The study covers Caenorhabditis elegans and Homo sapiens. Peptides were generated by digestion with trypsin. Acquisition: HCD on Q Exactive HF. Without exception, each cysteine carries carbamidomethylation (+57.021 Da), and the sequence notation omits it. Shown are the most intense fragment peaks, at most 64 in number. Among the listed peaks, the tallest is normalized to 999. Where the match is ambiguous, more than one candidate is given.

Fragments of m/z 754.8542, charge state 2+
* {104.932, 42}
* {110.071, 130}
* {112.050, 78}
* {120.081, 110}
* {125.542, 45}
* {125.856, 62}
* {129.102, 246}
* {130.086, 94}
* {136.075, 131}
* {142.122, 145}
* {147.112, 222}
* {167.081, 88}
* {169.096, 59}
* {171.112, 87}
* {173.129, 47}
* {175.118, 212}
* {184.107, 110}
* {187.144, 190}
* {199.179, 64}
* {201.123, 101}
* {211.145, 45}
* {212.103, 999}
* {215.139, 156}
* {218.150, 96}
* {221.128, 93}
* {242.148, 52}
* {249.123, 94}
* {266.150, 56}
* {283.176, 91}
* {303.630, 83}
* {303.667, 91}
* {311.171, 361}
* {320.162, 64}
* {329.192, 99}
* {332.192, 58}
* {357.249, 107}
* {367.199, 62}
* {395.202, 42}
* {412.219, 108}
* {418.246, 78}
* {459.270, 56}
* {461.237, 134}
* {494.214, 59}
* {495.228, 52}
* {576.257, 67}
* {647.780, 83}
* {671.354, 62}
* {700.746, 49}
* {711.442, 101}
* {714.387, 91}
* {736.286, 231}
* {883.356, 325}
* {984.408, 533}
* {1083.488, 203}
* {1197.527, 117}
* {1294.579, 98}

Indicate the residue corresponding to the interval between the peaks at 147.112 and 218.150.
For a gap of 71.038, the match is alanine (A), with residue mass 71.037.

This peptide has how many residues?
The peptide is 13 residues long.

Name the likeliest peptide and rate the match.
ITPNVTFCDENAK [firm]

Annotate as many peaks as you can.
y1 147.112 | y2 218.150 | y3 332.192 | y4 461.237 | y5 576.257 | y6 736.286 | y7 883.356 | y8 984.408 | y9 1083.488 | y10 1197.527 | y11 1294.579 | y11++ 647.780 | b2 215.139 | y1-H2O 129.102 | y1-NH3 130.086 | y2-NH3 201.123 | a2 187.144 | int PNV 311.171 | int TPNV 412.219 | Imm-F 120.081